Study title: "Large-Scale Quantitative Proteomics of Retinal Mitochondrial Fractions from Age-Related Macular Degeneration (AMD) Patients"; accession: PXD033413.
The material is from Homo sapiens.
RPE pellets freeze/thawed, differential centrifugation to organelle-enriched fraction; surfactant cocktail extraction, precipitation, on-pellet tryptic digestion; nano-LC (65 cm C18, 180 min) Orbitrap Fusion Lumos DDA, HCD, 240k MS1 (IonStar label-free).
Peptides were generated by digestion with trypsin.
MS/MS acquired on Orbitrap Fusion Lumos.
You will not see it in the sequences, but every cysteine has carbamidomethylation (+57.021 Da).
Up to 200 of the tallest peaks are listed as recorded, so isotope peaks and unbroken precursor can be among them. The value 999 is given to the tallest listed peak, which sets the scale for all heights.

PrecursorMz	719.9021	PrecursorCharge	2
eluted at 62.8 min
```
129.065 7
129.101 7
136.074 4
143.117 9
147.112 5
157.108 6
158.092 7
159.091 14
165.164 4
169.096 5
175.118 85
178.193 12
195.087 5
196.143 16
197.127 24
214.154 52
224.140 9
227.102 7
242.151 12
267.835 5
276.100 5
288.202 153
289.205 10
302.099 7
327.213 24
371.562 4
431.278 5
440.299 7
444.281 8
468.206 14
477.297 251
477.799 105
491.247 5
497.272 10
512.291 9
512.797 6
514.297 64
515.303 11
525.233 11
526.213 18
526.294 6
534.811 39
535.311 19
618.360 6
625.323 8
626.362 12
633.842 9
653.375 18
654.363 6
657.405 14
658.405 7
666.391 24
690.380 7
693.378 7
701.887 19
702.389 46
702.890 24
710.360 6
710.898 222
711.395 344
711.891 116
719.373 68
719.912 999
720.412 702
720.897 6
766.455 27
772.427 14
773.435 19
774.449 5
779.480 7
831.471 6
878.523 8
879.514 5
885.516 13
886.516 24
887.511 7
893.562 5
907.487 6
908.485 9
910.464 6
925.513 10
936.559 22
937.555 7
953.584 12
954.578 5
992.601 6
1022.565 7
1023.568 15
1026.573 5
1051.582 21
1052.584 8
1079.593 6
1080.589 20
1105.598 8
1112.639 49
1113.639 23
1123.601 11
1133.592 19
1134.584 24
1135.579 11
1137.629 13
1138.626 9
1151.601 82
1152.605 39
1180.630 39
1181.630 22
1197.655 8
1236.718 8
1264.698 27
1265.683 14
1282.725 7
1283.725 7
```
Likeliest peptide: QIEDGLLRPELR
Estimated probability: 99%
Alternative assignments: -
Mods: none
Chemical formula: C62H107N19O20
Monoisotopic mass: 1437.7940 Da
Explained intensity: 45%
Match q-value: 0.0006
Taxon: Homo sapiens
Peak labels: [(175.118, "y1+"), (288.202, "y2+"), (514.297, "y4+"), (953.584, "y8+"), (477.297, "y8++"), (534.811, "y9++"), (1197.655, "y10+"), (242.151, "b2+"), (925.513, "b8+"), (1022.565, "b9+"), (1151.601, "b10+"), (1264.698, "b11+"), (157.108, "y1-H2O+"), (158.092, "y1-NH3+"), (497.272, "y4-NH3+"), (653.375, "y5-NH3+"), (766.455, "y6-NH3+"), (936.559, "y8-NH3+"), (1051.582, "y9-NH3+"), (526.294, "y9-NH3++"), (1180.630, "y10-NH3+"), (224.140, "b2-H2O+"), (468.206, "b4-H2O+"), (525.233, "b5-H2O+"), (526.213, "b5-NH3+"), (907.487, "b8-H2O+"), (908.485, "b8-NH3+"), (1133.592, "b10-H2O+"), (1134.584, "b10-NH3+"), (214.154, "a2+"), (1123.601, "a10+"), (710.898, "prec-H2O++"), (711.395, "prec-NH3++"), (227.102, "internal PE"), (302.099, "internal EDG"), (440.299, "internal GLLR"), (289.205, "y2+ isotope"), (477.799, "y8++ isotope"), (515.303, "y4+ isotope"), (535.311, "y9++ isotope"), (711.891, "prec-NH3++ isotope"), (937.555, "y8-NH3+ isotope"), (1052.584, "y9-NH3+ isotope"), (1135.579, "b10-NH3+ isotope"), (1152.605, "b10+ isotope"), (1181.630, "y10-NH3+ isotope")]
Apparently also in the isolation window: GNWGHLDQVAALR (2+), giving y6+ 657.405, y7+ 772.427, y8+ 885.516, y10+ 1079.593